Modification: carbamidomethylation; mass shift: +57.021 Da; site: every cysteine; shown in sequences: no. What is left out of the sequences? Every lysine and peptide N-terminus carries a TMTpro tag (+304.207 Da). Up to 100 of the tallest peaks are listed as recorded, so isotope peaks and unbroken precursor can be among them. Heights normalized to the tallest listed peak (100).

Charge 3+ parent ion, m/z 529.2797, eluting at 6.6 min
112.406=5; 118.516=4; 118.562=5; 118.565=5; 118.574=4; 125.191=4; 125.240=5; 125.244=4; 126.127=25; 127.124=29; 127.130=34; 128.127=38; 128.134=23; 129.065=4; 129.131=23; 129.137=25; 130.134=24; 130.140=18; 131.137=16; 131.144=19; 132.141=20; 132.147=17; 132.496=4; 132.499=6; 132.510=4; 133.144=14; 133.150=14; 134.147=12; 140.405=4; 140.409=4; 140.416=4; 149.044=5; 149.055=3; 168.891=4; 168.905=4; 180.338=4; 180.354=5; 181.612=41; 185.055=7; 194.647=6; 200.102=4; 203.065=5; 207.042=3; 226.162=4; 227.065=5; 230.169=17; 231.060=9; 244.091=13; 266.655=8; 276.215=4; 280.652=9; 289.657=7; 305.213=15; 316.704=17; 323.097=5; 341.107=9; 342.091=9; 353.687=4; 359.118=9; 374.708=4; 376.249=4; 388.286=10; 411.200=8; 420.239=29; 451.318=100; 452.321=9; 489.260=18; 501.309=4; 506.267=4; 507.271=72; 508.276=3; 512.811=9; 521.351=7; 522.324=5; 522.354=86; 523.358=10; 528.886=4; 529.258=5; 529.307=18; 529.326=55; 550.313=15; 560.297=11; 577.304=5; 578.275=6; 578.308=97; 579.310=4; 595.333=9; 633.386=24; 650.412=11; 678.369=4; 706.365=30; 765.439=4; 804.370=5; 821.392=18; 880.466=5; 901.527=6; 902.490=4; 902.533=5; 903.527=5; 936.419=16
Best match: DSAQDDQAK (confident)
Calculated monoisotopic mass: 1584.8241 Da
Error: -4.3 ppm
Explained intensity: 71%
Backbone bonds with an ion: 8 of 8
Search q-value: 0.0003
Taxon: Homo sapiens
Observed mass: 1584.817 Da
Order not fixed by the main ion series: none
Explained peaks: 451.318 y1, 226.162 y1 2+, 522.354 y2, 650.412 y3, 765.439 y4, 880.466 y5, 420.239 b1, 507.271 b2, 578.308 b3, 706.365 b4, 821.392 b5, 936.419 b6, 633.386 y3-NH3, 374.708 y4-NH3 2+, 489.260 b2-H2O, 560.297 b3-H2O, 804.370 b5-NH3, 550.313 a3, 678.369 a4, 200.102 internal AQ, 203.065 internal DD-CO, 231.060 internal DD, 244.091 internal QD, 359.118 internal QDD, 305.213 cleaved tag, 126.127 reporter ion, 127.124 reporter ion, 127.130 reporter ion, 128.127 reporter ion, 128.134 reporter ion, 129.131 reporter ion, 129.137 reporter ion, 130.134 reporter ion, 130.140 reporter ion, 131.137 reporter ion, 131.144 reporter ion, 132.141 reporter ion, 132.147 reporter ion, 133.144 reporter ion, 133.150 reporter ion, 134.147 reporter ion, 452.321 y1 iso1, 508.276 b2 iso1, 523.358 y2 iso1, 579.310 b3 iso1

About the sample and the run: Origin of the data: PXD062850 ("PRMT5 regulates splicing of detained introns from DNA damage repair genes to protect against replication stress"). The material is from Homo sapiens. Conditions of this sample: material: Merkel cell carcinoma cells. Protein digestion was performed with trypsin. MS2 spectra: HCD, acquired on Orbitrap Eclipse.